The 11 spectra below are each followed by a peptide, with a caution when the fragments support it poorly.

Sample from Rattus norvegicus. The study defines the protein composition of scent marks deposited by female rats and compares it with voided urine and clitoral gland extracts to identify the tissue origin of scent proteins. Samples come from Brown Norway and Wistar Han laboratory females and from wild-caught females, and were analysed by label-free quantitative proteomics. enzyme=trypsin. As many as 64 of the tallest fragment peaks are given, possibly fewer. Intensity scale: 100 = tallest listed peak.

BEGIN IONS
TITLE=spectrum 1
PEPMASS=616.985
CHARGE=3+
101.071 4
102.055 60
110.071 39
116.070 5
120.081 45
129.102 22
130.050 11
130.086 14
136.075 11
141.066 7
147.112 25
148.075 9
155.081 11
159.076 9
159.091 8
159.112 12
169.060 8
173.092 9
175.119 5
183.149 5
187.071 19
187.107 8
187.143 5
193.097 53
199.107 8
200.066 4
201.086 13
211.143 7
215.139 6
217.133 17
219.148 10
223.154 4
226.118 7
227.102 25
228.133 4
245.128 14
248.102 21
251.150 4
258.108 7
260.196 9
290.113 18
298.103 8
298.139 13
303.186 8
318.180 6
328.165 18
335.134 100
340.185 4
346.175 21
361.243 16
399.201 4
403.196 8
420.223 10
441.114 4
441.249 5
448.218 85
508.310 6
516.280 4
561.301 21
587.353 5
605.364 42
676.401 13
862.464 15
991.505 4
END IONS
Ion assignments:
147.112 → y1
260.196 → y2
361.243 → y3
508.310 → y4
605.364 → y5
303.186 → y5++
676.401 → y6
862.464 → y8
991.505 → y9
335.134 → b2
448.218 → b3
561.301 → b4
129.102 → y1-H2O
130.086 → y1-NH3
587.353 → y5-H2O
193.097 → a1
420.223 → a3
159.076 → EG-CO internal
169.060 → EG-H2O internal
173.092 → EA-CO internal
183.149 → LP-CO internal
187.071 → EG internal
187.143 → TL-CO internal
199.107 → PE-CO internal
201.086 → EA internal
211.143 → LP internal
215.139 → TL internal
217.133 → PF-CO internal
227.102 → PE internal
228.133 → NI internal
245.128 → PF internal
258.108 → AEG internal
298.139 → PEA internal
328.165 → PFT-H2O internal
340.185 → LPE internal
346.175 → PFT internal
102.055 → immonium E
120.081 → immonium F
136.075 → immonium Y
Sequences that fit: {"(cam)-YNILPEAEGEAPFTLK": "more likely than not"}

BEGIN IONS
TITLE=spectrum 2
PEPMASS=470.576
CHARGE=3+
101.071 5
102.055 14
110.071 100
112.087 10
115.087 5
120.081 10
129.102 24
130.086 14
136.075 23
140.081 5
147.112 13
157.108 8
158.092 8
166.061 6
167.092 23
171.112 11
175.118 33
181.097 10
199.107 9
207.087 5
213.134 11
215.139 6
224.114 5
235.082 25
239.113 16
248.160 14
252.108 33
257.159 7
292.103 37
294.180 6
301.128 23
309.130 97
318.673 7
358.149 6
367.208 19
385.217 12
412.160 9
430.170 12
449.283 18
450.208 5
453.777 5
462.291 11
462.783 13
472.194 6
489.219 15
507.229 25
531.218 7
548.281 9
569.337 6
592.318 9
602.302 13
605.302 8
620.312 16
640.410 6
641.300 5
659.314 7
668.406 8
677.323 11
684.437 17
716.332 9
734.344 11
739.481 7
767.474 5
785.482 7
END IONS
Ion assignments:
147.112 → y1
248.160 → y2
385.217 → y3
548.281 → y4
677.323 → y5
309.130 → b2
507.229 → b4
620.312 → b5
129.102 → y1-H2O
130.086 → y1-NH3
367.208 → y3-H2O
659.314 → y5-H2O
292.103 → b2-NH3
489.219 → b4-H2O
602.302 → b5-H2O
592.318 → a5
171.112 → PT-CO internal
181.097 → PT-H2O internal
199.107 → PT internal
215.139 → TL internal
239.113 → HT internal
301.128 → YH internal
412.160 → EYH-H2O internal
430.170 → EYH internal
531.218 → EYHT internal
102.055 → immonium E
110.071 → immonium H
136.075 → immonium Y
Sequences that fit: {"(cam)-NHPTLIEYHTK": "about even", "NH(cam)PTLIEYHTK": "less likely"}
Same sequence; the site is what is uncertain.

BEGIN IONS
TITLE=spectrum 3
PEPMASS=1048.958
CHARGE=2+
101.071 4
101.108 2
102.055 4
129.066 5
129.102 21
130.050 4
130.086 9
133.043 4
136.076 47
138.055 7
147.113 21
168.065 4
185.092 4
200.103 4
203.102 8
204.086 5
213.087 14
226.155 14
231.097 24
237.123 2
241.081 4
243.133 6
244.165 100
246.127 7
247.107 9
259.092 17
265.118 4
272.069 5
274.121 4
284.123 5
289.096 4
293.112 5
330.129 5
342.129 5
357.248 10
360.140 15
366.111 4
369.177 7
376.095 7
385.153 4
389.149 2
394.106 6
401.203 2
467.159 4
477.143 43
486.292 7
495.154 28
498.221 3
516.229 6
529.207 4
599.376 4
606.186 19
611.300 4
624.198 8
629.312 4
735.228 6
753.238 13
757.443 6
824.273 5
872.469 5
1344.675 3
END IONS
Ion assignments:
147.113 → y1
244.165 → y2
357.248 → y3
486.292 → y4
599.376 → y5
757.443 → y7
872.469 → y8
1344.675 → y12
394.106 → b3
495.154 → b4
624.198 → b5
753.238 → b6
824.273 → b7
129.102 → y1-H2O
130.086 → y1-NH3
226.155 → y2-H2O
376.095 → b3-H2O
477.143 → b4-H2O
606.186 → b5-H2O
735.228 → b6-H2O
366.111 → a3
467.159 → a4
200.103 → AQ internal
203.102 → TE-CO internal
213.087 → TE-H2O internal
231.097 → TE internal
237.123 → YT-CO internal
241.081 → EE-H2O internal
243.133 → IE internal
246.127 → C(cam)I-CO internal
247.107 → YT-H2O internal
259.092 → EE internal
265.118 → YT internal
274.121 → C(cam)I internal
289.096 → QC(cam) internal
330.129 → EEA internal
342.129 → TEE-H2O internal
360.140 → TEE internal
389.149 → C(cam)ID internal
401.203 → GTIE internal
101.071 → immonium Q
101.108 → immonium K
102.055 → immonium E
133.043 → immonium C(cam)
136.076 → immonium Y
Sequences that fit: {"C(pyrocam)SYTEEAQC(cam)IDGTIEIPK": "more likely than not"}

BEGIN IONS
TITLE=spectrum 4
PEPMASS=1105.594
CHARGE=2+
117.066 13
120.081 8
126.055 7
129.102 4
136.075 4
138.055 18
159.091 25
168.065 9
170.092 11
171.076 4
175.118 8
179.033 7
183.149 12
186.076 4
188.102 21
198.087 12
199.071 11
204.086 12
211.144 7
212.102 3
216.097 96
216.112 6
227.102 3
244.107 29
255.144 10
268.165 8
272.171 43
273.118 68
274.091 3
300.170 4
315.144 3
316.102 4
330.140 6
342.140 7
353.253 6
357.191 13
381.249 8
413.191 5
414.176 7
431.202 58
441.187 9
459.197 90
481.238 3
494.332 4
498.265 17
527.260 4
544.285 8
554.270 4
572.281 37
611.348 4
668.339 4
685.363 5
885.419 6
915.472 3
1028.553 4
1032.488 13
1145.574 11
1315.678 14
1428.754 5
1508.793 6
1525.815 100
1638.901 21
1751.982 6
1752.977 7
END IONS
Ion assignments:
175.118 → y1
272.171 → y2
498.265 → y4
611.348 → y5
885.419 → y7
1032.488 → y8
1145.574 → y9
1315.678 → y11
1428.754 → y12
1525.815 → y13
1638.901 → y14
1751.982 → y15
216.097 → b2
273.118 → b3
459.197 → b4
572.281 → b5
685.363 → b6
255.144 → y2-NH3
481.238 → y4-NH3
1508.793 → y13-NH3
198.087 → b2-H2O
441.187 → b4-H2O
554.270 → b5-H2O
117.066 → a1
188.102 → a2
431.202 → a4
544.285 → a5
183.149 → IP-CO internal
211.144 → IP internal
216.112 → GW-CO internal
227.102 → PE internal
244.107 → GW internal
268.165 → PIG internal
300.170 → WI internal
315.144 → AGW internal
357.191 → GWI internal
381.249 → IPIG internal
494.332 → PIGLL internal
120.081 → immonium F
159.091 → immonium W
1752.977 → y15 isotope
Sequences that fit: {"(cam)-SAGWIIPIGLLFC(cam)NLPEPR": "more likely than not"}

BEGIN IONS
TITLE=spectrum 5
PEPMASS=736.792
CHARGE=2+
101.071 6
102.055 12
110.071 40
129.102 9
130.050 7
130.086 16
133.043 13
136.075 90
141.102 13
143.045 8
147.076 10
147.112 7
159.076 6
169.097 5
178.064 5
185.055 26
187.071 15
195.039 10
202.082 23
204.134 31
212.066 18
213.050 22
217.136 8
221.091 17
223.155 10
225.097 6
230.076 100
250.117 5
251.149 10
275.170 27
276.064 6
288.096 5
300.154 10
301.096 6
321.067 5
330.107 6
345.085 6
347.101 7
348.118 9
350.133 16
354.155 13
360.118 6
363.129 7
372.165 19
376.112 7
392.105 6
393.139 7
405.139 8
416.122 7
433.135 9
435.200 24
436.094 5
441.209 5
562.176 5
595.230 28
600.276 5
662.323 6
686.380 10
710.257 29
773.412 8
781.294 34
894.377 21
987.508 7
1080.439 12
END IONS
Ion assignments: -
Sequences that fit: not identified

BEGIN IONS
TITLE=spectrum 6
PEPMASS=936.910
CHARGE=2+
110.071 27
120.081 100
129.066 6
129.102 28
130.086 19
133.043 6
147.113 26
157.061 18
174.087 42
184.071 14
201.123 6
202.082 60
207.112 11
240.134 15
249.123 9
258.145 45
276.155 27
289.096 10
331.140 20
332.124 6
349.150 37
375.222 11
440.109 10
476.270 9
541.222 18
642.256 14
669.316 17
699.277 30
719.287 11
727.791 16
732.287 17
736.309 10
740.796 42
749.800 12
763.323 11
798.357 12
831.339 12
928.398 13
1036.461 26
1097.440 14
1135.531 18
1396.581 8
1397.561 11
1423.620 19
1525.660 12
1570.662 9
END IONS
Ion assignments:
147.113 → y1
276.155 → y2
375.222 → y3
476.270 → y4
798.357 → y7
1036.461 → y9
1135.531 → y10
1423.620 → y12
202.082 → b2
349.150 → b3
642.256 → b11++
699.277 → b12++
749.800 → b13++
129.102 → y1-H2O
130.086 → y1-NH3
258.145 → y2-H2O
184.071 → b2-H2O
331.140 → b3-H2O
332.124 → b3-NH3
740.796 → b13-H2O++
174.087 → a2
928.398 → precursor-NH3++
201.123 → VT internal
249.123 → FT internal
289.096 → C(cam)Q internal
110.071 → immonium H
120.081 → immonium F
133.043 → immonium C(cam)
Sequences that fit: {"NSFTC(cam)QVTHEGNTVEK + a sodium ion in place of a proton (+21.982 Da) (site open)": "highly likely"}

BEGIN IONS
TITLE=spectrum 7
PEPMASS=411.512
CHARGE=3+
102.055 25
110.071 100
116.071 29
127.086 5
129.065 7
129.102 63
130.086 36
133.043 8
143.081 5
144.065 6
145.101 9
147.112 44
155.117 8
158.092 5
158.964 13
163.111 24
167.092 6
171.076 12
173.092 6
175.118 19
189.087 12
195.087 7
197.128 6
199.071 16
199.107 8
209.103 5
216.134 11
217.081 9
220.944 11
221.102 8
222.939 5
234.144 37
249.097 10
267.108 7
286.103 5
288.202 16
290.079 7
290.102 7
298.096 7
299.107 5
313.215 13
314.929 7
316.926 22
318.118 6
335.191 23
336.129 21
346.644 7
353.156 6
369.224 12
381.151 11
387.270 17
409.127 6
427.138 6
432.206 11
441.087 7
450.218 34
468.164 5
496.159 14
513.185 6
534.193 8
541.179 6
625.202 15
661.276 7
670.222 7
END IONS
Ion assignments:
147.112 → y1
234.144 → y2
335.191 → y3
450.218 → y4
381.151 → b3
541.179 → b4
670.222 → b5
129.102 → y1-H2O
130.086 → y1-NH3
216.134 → y2-H2O
432.206 → y4-H2O
353.156 → a3
513.185 → a4
409.127 → EHC(cam)-H2O internal
427.138 → EHC(cam) internal
102.055 → immonium E
110.071 → immonium H
133.043 → immonium C(cam)
Sequences that fit: {"(cam)-GEHC(cam)EIDTSK": "about even", "GEH(cam)C(cam)EIDTSK": "less likely"}
Same sequence; the site is what is uncertain.

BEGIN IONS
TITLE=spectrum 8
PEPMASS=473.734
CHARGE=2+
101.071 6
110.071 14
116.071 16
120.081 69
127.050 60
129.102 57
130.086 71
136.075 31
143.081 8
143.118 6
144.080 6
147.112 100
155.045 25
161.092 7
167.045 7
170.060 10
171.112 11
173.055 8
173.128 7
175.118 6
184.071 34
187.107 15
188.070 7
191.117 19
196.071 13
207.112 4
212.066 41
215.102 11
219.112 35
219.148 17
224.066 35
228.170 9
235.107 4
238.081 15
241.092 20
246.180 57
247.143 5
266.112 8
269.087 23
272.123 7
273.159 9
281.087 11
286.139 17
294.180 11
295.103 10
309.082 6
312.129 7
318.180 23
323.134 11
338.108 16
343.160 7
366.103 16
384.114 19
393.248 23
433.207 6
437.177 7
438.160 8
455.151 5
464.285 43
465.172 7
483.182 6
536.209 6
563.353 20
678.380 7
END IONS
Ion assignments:
147.112 → y1
246.180 → y2
393.248 → y3
464.285 → y4
563.353 → y5
678.380 → y6
155.045 → b2
212.066 → b3
269.087 → b4
384.114 → b5
483.182 → b6
129.102 → y1-H2O
130.086 → y1-NH3
228.170 → y2-H2O
366.103 → b5-H2O
465.172 → b6-H2O
536.209 → b7-H2O
127.050 → a2
184.071 → a3
241.092 → a4
143.118 → VA-CO internal
171.112 → VA internal
173.055 → GD internal
187.107 → DV-CO internal
191.117 → AF-CO internal
215.102 → DV internal
219.112 → AF internal
219.148 → FV-CO internal
247.143 → FV internal
272.123 → GDV internal
286.139 → DVA internal
318.180 → VAF internal
343.160 → GDVA internal
433.207 → DVAF internal
120.081 → immonium F
Sequences that fit: {"D(-h2o)GGGDVAFVK": "highly likely"}
Chemical formula: C42H63N11O14

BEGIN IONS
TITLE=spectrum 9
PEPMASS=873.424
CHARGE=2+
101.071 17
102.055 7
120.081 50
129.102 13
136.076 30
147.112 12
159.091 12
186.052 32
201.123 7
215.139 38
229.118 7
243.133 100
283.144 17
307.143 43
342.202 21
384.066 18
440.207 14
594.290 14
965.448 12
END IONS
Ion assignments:
147.112 → y1
307.143 → y2
594.290 → y5
965.448 → y8
243.133 → b2
342.202 → b3
129.102 → y1-H2O
215.139 → a2
201.123 → TV internal
229.118 → EV internal
101.071 → immonium Q
102.055 → immonium E
120.081 → immonium F
136.076 → immonium Y
159.091 → immonium W
Sequences that fit: {"LEVFYQGQWSTVC(cam)K via the M+1 peak": "highly likely"}
Chemical formula: C80H117N19O23S

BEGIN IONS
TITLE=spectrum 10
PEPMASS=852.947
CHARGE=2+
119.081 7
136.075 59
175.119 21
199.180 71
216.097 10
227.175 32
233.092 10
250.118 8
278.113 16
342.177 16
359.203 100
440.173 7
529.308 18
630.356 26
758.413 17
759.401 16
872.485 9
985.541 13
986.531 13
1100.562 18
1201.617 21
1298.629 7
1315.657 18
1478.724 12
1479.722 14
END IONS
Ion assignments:
175.119 → y1
359.203 → y3
529.308 → y5
630.356 → y6
759.401 → y7
872.485 → y8
986.531 → y9
1100.562 → y10
1201.617 → y11
1315.657 → y12
1478.724 → y13
227.175 → b2
342.177 → y3-NH3
1298.629 → y12-NH3
199.180 → a2
216.097 → NT internal
250.118 → YN-CO internal
278.113 → YN internal
136.075 → immonium Y
1479.722 → y13 isotope
Sequences that fit: {"LIYNTNNLQ(deam)TGIPSR": "more likely than not", "LIYNTN(deam)NLQTGIPSR": "less likely"}
Same sequence; the site is what is uncertain.

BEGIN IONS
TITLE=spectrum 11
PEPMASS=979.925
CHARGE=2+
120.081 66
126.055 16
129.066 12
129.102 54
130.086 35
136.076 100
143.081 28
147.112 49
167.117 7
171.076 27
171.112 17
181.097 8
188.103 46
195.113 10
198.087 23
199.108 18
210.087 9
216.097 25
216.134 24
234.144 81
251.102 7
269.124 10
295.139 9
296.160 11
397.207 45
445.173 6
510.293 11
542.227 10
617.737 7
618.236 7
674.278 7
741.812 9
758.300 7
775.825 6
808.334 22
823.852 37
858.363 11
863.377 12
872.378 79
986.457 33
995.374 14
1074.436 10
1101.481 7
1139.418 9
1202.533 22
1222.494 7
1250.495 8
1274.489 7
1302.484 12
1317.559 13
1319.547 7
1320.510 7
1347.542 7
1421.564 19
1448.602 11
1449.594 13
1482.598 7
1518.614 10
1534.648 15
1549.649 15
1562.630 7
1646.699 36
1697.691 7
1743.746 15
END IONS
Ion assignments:
147.112 → y1
234.144 → y2
397.207 → y3
510.293 → y4
1101.481 → y9
1202.533 → y10
1317.559 → y11
1448.602 → y12
1549.649 → y13
1646.699 → y14
823.852 → y14++
1743.746 → y15
872.378 → y15++
216.097 → b2
858.363 → b8
995.374 → b9
1139.418 → b11
1302.484 → b12
1562.630 → b14
129.102 → y1-H2O
130.086 → y1-NH3
216.134 → y2-H2O
863.377 → y15-H2O++
198.087 → b2-H2O
295.139 → b3-H2O
188.103 → a2
1274.489 → a12
1534.648 → a14
167.117 → PP-CO internal
171.112 → TP-CO internal
181.097 → TP-H2O internal
195.113 → PP internal
199.108 → TP internal
251.102 → SY internal
296.160 → TPP internal
445.173 → PTMD internal
542.227 → PPTMD internal
120.081 → immonium F
136.076 → immonium Y
1449.594 → y12 isotope
Sequences that fit: {"NTPPTMDTDGSYFLYSK plus a sodium ion in place of a proton (+21.982 Da), site not determined": "highly likely"}